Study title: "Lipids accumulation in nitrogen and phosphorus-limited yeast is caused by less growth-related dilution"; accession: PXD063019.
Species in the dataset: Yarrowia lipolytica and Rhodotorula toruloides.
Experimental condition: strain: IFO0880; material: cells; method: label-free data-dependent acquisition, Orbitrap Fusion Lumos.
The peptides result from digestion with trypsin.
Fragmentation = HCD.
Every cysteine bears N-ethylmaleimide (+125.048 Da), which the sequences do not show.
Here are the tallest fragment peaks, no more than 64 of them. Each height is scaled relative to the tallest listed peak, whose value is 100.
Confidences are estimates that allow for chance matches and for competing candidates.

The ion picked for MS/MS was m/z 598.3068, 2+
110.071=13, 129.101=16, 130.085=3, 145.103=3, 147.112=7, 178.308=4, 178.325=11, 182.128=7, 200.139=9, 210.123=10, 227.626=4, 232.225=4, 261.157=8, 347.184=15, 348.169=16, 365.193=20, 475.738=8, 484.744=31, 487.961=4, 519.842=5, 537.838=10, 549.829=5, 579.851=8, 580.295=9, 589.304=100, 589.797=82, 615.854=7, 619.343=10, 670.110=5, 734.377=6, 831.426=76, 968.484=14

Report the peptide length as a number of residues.
The peptide has 11 residues.

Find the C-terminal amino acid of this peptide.
K, lysine.

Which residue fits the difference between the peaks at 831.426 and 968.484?
The difference is 137.058, which corresponds to histidine (H), residue mass 137.059.

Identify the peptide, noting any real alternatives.
QVHPDTGISNK (99%)

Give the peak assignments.
m/z 110.071: H immonium
m/z 129.101: y1-H2O
m/z 130.085: y1-NH3
m/z 147.112: y1
m/z 200.139: a2
m/z 210.123: b2-H2O
m/z 261.157: y2
m/z 347.184: b3-H2O
m/z 348.169: b3-NH3
m/z 365.193: b3
m/z 475.738: y9-H2O^2
m/z 484.744: y9^2
m/z 589.304: parent-H2O^2
m/z 589.797: parent-NH3^2
m/z 619.343: y6
m/z 734.377: y7
m/z 831.426: y8
m/z 968.484: y9

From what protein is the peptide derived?
Histone H2B (FGENESH: predicted gene_2.166, A0A061BI63, Rhodotorula toruloides), residues 66 to 76 (not unique: other genes encoding it, 4).

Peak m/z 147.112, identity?
The peak at m/z 147.112 belongs to y1, i.e. the last residue (K), charge 1+.